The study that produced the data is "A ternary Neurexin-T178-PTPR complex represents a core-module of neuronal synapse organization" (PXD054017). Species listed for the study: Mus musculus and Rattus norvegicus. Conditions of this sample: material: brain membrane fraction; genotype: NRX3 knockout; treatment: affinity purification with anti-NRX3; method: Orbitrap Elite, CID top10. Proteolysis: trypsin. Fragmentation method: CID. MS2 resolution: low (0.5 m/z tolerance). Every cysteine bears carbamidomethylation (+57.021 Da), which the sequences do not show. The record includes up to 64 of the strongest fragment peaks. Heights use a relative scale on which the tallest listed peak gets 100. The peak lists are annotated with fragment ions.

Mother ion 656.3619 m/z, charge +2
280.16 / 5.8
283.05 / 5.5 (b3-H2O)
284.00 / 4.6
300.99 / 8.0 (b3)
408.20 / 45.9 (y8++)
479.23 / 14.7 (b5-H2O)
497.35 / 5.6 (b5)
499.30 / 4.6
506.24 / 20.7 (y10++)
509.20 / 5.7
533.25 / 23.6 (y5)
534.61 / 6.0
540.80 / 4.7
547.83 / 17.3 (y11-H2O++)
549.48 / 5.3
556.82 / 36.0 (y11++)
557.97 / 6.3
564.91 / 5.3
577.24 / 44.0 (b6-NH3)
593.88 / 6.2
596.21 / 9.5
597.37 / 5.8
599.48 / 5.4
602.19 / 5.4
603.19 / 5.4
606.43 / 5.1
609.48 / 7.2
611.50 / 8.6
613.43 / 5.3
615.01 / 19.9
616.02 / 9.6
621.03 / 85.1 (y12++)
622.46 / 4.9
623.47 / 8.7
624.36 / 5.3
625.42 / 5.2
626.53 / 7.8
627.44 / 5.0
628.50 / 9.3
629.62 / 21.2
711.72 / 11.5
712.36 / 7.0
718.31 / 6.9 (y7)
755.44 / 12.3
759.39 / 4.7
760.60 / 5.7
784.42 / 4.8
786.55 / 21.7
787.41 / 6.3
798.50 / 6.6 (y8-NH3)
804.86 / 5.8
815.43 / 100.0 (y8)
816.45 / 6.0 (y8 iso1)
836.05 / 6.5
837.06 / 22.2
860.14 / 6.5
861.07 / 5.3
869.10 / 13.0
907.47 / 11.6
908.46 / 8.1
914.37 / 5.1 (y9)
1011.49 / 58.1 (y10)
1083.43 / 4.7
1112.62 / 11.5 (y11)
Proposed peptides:
- AQTPVPGKGPFGR 99%
Mods: none
Calculated monoisotopic mass: 1310.7095 Da
Explained intensity: 58%
Order not fixed by the main ion series: G7-K8, G9-R13